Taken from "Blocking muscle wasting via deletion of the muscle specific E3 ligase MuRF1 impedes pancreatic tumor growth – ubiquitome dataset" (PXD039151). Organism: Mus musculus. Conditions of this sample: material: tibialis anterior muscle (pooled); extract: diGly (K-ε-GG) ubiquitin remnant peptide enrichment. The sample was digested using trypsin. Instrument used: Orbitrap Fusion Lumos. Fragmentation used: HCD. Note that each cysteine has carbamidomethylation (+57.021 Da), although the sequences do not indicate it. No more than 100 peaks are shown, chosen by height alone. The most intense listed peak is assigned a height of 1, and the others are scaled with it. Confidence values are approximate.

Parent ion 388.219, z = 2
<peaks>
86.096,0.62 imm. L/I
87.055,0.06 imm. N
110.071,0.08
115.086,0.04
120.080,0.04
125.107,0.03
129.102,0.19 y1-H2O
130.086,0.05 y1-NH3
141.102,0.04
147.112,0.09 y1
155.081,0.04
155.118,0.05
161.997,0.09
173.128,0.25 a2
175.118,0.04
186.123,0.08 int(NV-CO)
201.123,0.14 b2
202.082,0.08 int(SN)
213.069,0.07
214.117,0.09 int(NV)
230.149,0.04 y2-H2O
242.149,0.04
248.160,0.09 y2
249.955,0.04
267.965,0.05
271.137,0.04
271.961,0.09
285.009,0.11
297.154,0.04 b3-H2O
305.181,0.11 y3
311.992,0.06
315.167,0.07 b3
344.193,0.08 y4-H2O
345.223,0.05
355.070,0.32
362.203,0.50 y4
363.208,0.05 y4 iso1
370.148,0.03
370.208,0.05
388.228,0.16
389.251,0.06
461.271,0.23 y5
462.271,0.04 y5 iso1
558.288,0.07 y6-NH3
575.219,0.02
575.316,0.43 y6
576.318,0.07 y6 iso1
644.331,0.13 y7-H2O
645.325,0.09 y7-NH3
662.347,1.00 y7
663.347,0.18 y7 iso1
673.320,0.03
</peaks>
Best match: LSNVGGTK
Estimated confidence: confident
Mods: none; Chemical formula: C32H58N10O12; Theoretical neutral mass: 774.4236 Da; Explained intensity: 75%; Bonds covered: 7 of 7; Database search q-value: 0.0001; Source protein: Titin (Ttn, A2ASS6); Organism: Mus musculus; Precursor neutral mass: 774.423 Da